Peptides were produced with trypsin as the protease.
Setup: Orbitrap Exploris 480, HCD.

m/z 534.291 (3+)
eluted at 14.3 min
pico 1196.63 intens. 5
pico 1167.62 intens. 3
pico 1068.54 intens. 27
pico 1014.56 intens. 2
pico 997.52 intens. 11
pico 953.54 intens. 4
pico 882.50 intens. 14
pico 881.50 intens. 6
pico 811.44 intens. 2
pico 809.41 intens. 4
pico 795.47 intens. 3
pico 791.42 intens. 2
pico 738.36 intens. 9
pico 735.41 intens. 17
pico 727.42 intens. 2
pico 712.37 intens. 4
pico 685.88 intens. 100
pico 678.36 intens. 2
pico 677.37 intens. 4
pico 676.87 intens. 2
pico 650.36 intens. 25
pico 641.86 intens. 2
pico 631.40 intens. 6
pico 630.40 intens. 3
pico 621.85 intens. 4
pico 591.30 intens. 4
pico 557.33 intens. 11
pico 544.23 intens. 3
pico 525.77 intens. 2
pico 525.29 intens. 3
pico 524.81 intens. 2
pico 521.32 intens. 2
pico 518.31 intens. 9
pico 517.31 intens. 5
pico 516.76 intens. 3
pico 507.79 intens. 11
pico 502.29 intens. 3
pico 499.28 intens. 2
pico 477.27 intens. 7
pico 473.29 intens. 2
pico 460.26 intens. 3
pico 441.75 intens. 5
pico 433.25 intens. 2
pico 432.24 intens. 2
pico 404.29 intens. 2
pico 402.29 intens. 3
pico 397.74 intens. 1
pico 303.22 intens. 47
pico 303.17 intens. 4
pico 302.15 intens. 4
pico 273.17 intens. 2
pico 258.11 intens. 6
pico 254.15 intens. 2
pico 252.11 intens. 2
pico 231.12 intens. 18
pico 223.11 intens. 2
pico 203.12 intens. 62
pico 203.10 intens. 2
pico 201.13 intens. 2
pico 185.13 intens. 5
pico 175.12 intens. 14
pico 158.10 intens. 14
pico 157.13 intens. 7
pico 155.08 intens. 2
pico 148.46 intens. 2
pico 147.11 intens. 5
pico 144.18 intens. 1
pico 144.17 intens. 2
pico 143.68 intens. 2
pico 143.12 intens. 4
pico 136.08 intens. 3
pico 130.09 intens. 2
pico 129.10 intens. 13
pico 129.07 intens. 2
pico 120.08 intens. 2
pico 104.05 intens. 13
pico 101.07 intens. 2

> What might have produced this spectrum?
#1 MVAGEVPETLRDKR - 0.99

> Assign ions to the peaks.
101.07 is int(AG-CO), 104.05 is imm M, 129.07 is int(AG), 175.12 is y1, 203.12 is a2, 231.12 is b2, 258.11 is int(AGE), 302.15 is b3, 303.22 is y2, 499.28 is y8-NH3²⁺, 507.79 is y8²⁺, 557.33 is y9²⁺, 621.85 is y10²⁺, 650.36 is y11²⁺, 676.87 is y12-H2O²⁺, 677.37 is y12-NH3²⁺, 685.88 is y12²⁺, 735.41 is y13²⁺, 1014.56 is y8

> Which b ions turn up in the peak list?
b2 and b3.

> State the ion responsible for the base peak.
mz=685.88; ion=y12²⁺; description=the last 12 residues (AGEVPETLRDKR), charge 2+

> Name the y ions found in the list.
y1, y2, y8, y9, y10, y11, y12 and y13.